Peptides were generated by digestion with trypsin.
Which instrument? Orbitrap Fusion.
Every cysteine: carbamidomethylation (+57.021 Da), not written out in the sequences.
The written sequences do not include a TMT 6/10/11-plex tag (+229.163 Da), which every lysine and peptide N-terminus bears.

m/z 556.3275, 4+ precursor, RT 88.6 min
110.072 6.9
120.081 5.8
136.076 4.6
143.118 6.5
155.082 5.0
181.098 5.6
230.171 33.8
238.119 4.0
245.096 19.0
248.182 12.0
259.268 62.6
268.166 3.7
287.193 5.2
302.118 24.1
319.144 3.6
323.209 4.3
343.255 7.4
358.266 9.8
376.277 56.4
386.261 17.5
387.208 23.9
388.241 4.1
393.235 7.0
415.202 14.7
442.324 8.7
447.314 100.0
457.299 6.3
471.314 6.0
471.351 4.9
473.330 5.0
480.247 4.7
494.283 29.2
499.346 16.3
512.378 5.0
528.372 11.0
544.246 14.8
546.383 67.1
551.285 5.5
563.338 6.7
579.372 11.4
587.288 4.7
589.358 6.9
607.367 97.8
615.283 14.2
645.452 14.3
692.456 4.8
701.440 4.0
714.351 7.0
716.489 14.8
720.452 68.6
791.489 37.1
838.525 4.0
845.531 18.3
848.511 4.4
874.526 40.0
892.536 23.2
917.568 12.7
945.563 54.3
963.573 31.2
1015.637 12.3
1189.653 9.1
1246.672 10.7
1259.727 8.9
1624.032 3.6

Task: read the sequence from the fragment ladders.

Precursor at m/z 556.3275 and 4+, hence neutral mass 2221.281 Da.

y series, C-terminal end first, starting from the mass of water plus a proton (19.018):
y1 376.277: +357.259 = K(+229.16)
y2 447.314: +71.037 = A
y3 546.383: +99.069 = V
y4 645.452: +99.069 = V
y5 716.489: +71.037 = A
y6 845.531: +129.042 = E
y8 1015.637: +170.106 = a gap that fits A + V, or G + L/I (order open)
y10 1259.727: +244.090 = a gap that fits M(+15.99) + P (order open)
From the last y ion to the intact peptide (MH+): 962.56 = a gap, left open

Stepping through the b ions from the N-terminus, beginning from a proton (1.007):
b1 393.235: +392.228 = Y with the terminal +229.16
b2 494.283: +101.048 = T
b3 607.367: +113.084 = L/I
b4 720.452: +113.085 = L/I
b5 791.489: +71.037 = A
b6 892.536: +101.047 = T
b7 963.573: +71.037 = A

The steps fix YTLLATA<244.090><170.106>EAVVAK, where a mass stands for residues that they leave open. Any L could be I.

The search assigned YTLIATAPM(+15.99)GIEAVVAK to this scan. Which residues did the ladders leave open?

244.090 Da is PM(+15.99), whose residues add up to 244.088.
170.106 Da is GI, whose residues add up to 170.106.
The whole peptide comes to 2221.280 Da, against 2221.281 measured.

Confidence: 0.99
Peak assignments:
y1+ 376.28
y2+ 447.31
y3+ 546.38
y4+ 645.45
y5+ 716.49
y6+ 845.53
y8+ 1015.64
y10+ 1259.73
b1+ 393.24
b2+ 494.28
b3+ 607.37
b4+ 720.45
b5+ 791.49
b6+ 892.54
b7+ 963.57
y1-H2O+ 358.27
y3-H2O+ 528.37
b3-H2O+ 589.36
b6-H2O+ 874.53
b7-H2O+ 945.56
b9-H2O+ 1189.65
b10-H2O+ 1246.67
a3+ 579.37
a4+ 692.46
int PM(+15.99) 245.10
int PM(+15.99)G 302.12
int PM(+15.99)GI 415.20
int PM(+15.99)GIE 544.25
int PM(+15.99)GIEA 615.28
imm(Y) 136.08
whole tag 230.17